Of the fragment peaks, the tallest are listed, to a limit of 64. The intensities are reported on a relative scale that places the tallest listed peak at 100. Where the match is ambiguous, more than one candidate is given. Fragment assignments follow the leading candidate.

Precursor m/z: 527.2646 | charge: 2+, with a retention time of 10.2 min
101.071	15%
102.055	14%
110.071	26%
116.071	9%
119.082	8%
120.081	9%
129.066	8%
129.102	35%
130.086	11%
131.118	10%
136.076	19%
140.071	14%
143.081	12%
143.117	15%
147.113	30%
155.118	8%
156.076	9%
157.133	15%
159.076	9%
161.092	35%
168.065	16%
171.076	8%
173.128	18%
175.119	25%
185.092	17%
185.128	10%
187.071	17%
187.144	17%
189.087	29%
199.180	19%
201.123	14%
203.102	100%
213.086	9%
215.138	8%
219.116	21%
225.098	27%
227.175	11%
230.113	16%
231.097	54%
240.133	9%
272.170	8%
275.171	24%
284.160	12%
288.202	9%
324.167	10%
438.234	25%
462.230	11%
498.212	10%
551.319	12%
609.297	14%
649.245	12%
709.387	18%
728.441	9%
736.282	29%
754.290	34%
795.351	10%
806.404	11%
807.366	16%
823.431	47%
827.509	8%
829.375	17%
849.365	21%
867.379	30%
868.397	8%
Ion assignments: 102.06 imm E, 129.10 y1-H2O+, 130.09 y1-NH3+, 136.08 imm Y, 147.11 y1+, 201.12 y2-NH3+, 203.10 a2+, 213.09 b2-H2O+, 231.10 b2+, 275.17 y3+, 438.23 y4+, 551.32 y5+, 709.39 y7+, 806.40 y8-NH3+, 823.43 y8+
Peptide matches:
1. TENGTLYGAK - 99%
Elemental formula: C45H72N12O17
Share of listed intensity explained: 36%
Cleavages seen: 6 of 9
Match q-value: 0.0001
Measured neutral mass: 1052.515 Da

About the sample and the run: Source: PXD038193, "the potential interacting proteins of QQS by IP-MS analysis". The sample is from Arabidopsis thaliana. The study looks for proteins that interact with QQS in Arabidopsis anthers at flower stages 12-15. Anthers from plants overexpressing tagged QQS (35S:QQS-Flag or 35S:QQS-GFP) and from wild type were immunoprecipitated with anti-FLAG or anti-GFP and analysed by MS. Wild type serves as the background control for each tag. Anthers at flower stages 12-15 were collected; proteins were immunoprecipitated via the FLAG or GFP tag and analysed by LC-MS/MS on an LTQ instrument. Sample conditions: material: anthers; time: flower stage 12-15; genotype: QQS overexpression (35S:QQS-Flag); extract: anti-FLAG immunoprecipitation. Proteins were subjected to digestion with trypsin. The measurements used LTQ as the mass spectrometer and HCD for fragmentation.